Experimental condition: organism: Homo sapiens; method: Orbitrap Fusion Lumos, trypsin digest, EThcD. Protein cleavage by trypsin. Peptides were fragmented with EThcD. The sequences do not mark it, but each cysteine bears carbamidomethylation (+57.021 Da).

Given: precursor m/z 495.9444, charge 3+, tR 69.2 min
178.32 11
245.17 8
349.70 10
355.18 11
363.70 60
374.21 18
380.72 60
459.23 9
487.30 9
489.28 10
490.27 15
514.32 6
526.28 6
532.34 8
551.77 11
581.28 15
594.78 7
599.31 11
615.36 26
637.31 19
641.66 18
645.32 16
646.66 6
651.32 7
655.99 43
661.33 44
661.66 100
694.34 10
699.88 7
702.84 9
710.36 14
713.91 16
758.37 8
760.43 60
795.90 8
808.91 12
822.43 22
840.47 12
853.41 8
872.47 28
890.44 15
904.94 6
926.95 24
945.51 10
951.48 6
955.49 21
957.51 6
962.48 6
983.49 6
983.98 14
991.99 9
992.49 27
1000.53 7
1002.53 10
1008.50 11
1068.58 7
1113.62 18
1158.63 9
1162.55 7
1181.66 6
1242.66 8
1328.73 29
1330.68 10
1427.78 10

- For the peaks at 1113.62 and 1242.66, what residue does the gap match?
  gap=129.04; residue=glutamate (E); residue mass=129.04

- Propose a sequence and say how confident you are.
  {"ARELAGQPDLLFR": 0.99}

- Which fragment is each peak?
  c2 (245.17), b7-NH3²⁺ (355.18), b7²⁺ (363.70), c3 (374.21), y6²⁺ (380.72), c4 (487.30), parent-NH3³⁺ (490.27), b10²⁺ (526.28), z4 (532.34), c6 (615.36), z12²⁺ (699.88), y6 (760.43), c8 (840.47), z7 (872.47), y8 (945.51), c9 (955.49), z9 (1000.53), c10 (1068.58), z10 (1113.62), c11 (1181.66), z11 (1242.66), c12 (1328.73)

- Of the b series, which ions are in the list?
  b7 and b10.

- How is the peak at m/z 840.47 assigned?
  At m/z 840.47 the ion is c8, which denotes the first 8 residues (ARELAGQP), charge 1+.

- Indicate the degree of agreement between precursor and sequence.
  That is an error of +0.9 ppm, since the calculated m/z is 495.9439.